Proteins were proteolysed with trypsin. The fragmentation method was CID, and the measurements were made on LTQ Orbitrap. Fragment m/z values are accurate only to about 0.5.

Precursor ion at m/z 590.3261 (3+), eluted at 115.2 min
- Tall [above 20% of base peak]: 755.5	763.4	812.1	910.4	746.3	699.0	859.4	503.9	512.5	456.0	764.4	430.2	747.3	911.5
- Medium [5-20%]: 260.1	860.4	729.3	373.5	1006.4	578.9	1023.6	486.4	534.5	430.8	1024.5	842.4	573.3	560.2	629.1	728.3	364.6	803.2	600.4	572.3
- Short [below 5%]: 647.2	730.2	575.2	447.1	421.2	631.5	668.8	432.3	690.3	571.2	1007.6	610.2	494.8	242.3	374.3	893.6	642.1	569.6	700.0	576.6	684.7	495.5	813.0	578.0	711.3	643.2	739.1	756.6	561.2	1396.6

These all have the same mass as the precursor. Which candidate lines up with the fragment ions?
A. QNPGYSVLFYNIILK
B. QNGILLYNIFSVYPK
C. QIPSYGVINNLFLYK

QNPGYSVLFYNIILK (A). In terms of matched b and y ions, the counts are 15 for A, 1 for B and 6 for C.

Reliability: confident, 99%
Fragment matches:
mz,ion
755.5,b13 2+
763.4,y6
812.1,b14 2+
910.4,y7
746.3,b7
699.0,b12 2+
859.4,b8
503.9,b9 2+
512.5,y8 2+
456.0,y7 2+
764.4,y6 isotope
430.2,b8 2+
747.3,b7 isotope
911.5,y7 isotope
260.1,y2
860.4,b8 isotope
729.3,b7-NH3
1006.4,b9
1023.6,y8
486.4,y4
1024.5,y8 isotope
842.4,b8-NH3
560.2,b5
728.3,b7-H2O
364.6,b7-H2O 2+
600.4,y5
647.2,b6
730.2,b7-NH3 isotope
421.2,b8-H2O 2+
1007.6,b9 isotope
494.8,b9-H2O 2+
242.3,y2-H2O
561.2,b5 isotope
1396.6,b12